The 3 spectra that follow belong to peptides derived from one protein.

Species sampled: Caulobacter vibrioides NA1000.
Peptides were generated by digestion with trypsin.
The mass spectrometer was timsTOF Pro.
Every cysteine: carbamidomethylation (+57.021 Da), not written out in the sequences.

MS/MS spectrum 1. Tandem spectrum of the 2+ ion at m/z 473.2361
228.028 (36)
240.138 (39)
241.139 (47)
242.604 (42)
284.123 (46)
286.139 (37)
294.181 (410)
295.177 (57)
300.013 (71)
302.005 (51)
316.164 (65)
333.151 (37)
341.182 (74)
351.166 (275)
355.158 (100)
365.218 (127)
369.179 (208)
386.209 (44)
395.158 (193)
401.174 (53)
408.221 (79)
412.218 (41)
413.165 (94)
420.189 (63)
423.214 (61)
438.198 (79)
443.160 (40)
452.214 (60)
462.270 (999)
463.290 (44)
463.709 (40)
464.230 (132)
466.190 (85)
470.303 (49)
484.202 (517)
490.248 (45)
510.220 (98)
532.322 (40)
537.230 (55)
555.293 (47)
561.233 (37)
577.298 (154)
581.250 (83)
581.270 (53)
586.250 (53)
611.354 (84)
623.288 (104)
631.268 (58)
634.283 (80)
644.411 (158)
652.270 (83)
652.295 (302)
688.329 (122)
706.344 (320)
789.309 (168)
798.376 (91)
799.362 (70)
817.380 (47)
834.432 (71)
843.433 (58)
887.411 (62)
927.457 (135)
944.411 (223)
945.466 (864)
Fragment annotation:
- b2, 240.138
- b4^2, 242.604
- int(DPA), 284.123
- y2, 294.181
- int(PAF), 316.164
- a3, 341.182
- b3-18, 351.166
- y3, 365.218
- b3, 369.179
- int(EDPA), 413.165
- y4, 462.270
- prec-18^2, 464.230
- b4-18, 466.190
- b4, 484.202
- y5, 577.298
- b5, 581.250
- b6-18, 634.283
- b6, 652.295
- y6-18, 688.329
- y6, 706.344
- b7, 799.362
- y7, 834.432
- prec, 945.466
Top candidate: [Gln->pyro-Glu]-QKEDPAFK
Match confidence: high
Also possible: none

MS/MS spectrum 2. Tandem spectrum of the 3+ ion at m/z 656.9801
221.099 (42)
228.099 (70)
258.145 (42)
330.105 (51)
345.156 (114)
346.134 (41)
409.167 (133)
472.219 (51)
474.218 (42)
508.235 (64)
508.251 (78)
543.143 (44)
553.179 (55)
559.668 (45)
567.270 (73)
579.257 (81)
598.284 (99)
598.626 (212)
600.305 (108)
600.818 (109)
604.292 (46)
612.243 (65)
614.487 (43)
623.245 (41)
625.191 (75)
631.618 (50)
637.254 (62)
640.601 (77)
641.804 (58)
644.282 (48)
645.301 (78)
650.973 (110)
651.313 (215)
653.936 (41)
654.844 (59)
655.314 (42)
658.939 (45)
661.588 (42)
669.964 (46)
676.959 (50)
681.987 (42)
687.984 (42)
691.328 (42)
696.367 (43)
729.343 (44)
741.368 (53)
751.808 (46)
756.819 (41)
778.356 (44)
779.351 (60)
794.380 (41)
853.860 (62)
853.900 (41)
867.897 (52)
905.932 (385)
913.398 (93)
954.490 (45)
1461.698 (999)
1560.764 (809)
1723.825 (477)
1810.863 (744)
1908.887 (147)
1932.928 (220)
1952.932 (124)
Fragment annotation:
- b3-18, 228.099
- b4, 409.167
- b5, 508.235
- y5, 567.270
- y10^2, 600.305
- y15^3, 604.292
- prec-18^3, 650.973
- b11^2, 651.313
- b6, 655.314
- y14-17^2, 853.900
- y15^2, 905.932
- y12, 1461.698
- y13, 1560.764
- y14, 1723.825
- y15, 1810.863
Top candidate: GTSYVFDLDRFTSFEGK
Match confidence: high
Also possible: none

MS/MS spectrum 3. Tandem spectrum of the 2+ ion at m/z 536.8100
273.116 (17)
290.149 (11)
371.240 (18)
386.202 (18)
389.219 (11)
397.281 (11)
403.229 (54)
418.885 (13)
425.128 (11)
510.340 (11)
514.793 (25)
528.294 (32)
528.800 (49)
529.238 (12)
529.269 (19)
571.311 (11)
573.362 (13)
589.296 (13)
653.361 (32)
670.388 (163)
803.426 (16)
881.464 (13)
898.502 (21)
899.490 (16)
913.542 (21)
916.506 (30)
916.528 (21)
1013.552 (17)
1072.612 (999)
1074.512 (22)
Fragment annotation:
- y2-17, 273.116
- y2, 290.149
- b3, 371.240
- y3-17, 386.202
- y3, 403.229
- prec-17^2, 528.294
- y5, 589.296
- b6-17, 653.361
- b6, 670.388
- y7, 803.426
- b8-17, 881.464
- b8, 898.502
- y8-17, 899.490
- y8, 916.506
- prec, 1072.612
Top candidate: RITLADLDR
Match confidence: high
Also possible: none

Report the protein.
Arginine--tRNA ligase (argS, B8H4W0).

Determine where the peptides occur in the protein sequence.
RITLADLDR (210-218), QKEDPAFK (227-234), GTSYVFDLDRFTSFEGK (464-480).

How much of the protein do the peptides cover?
They cover 34 of 600 residues (6%).